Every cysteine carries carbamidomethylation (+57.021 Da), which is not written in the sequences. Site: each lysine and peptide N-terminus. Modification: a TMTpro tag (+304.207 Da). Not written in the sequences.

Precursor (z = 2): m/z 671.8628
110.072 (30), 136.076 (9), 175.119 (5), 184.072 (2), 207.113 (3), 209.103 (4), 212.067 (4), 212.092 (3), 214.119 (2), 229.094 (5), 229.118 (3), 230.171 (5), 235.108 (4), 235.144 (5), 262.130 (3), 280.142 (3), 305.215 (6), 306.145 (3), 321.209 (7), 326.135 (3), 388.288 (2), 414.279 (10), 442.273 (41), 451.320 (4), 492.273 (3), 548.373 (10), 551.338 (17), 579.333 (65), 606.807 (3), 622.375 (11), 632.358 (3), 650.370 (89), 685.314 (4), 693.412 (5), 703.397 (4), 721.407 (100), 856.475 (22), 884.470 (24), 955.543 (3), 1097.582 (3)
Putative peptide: HHAAYVNNL, very strong
Mods: only the fixed ones; Elemental formula: C54[13C]7H92N16[15N]2O16; Theoretical neutral mass: 1341.7114 Da; Mass error: -0.3 ppm; Explained intensity: 88%; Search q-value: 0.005; Protein match: Superoxide dismutase [Mn], mitochondrial (SOD2, P04179); Organism: Homo sapiens; Peptide ends: one end was not made by the enzyme
Ion assignments:
Imm-H	110.072
Imm-Y	136.076
int. AY-CO	207.113
int. HA	209.103
int. VN	214.119
int. NN	229.094
y2-NH3	229.118
int. AY	235.108
int. HAA	280.142
tag ion	305.215
int. AAY	306.145
a1	414.279
b1	442.273
b6 2+	492.273
a2	551.338
b2	579.333
a3	622.375
b3-H2O	632.358
b3	650.370
a4	693.412
b4-H2O	703.397
b4	721.407
a5	856.475
b5	884.470
b7	1097.582

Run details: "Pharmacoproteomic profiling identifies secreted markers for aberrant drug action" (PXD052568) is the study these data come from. The sample was obtained from Homo sapiens. Enzyme used for proteolysis: trypsin.